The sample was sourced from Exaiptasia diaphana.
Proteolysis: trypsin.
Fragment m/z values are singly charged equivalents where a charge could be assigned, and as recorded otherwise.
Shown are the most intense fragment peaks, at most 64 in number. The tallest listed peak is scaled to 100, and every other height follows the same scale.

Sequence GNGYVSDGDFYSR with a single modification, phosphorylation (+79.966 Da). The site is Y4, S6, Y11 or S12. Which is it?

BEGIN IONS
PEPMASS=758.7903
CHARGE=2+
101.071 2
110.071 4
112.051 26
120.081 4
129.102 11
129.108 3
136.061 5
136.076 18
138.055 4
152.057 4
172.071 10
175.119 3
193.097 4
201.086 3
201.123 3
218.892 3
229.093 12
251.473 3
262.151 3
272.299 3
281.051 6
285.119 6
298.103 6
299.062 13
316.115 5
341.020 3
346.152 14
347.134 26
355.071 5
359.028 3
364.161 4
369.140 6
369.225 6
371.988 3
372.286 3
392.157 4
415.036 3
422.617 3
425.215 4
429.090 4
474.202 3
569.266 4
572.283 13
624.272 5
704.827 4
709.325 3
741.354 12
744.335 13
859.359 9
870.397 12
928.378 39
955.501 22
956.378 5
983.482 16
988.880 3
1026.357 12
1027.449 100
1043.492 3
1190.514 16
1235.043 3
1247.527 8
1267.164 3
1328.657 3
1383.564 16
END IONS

The location is S6: GNGYVS[Phospho]DGDFYSR. The site that agrees with b4 at 392.157 and y8 at 1026.357 is S6 and not Y4. Putting the modification on S6 matches y4 at 572.283, y6 at 744.335 and y7 at 859.359; putting it on Y11 does not. Checked against y4 at 572.283, y6 at 744.335 and y7 at 859.359: S6 fits, no fit for S12.

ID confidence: 99%
Labelled peaks: 175.119 = y1, 262.151 = y2, 425.215 = y3, 572.283 = y4, 744.335 = y6, 859.359 = y7, 1026.357 = y8, 172.071 = b2, 229.093 = b3, 392.157 = b4, 928.378 = y8-H3PO4, 1027.449 = y9-H3PO4, 1190.514 = y10-H3PO4, 1247.527 = y11-H3PO4, 624.272 = y11-H3PO4^2, 474.202 = b5-NH3, 364.161 = a4, 120.081 = immonium F, 136.076 = immonium Y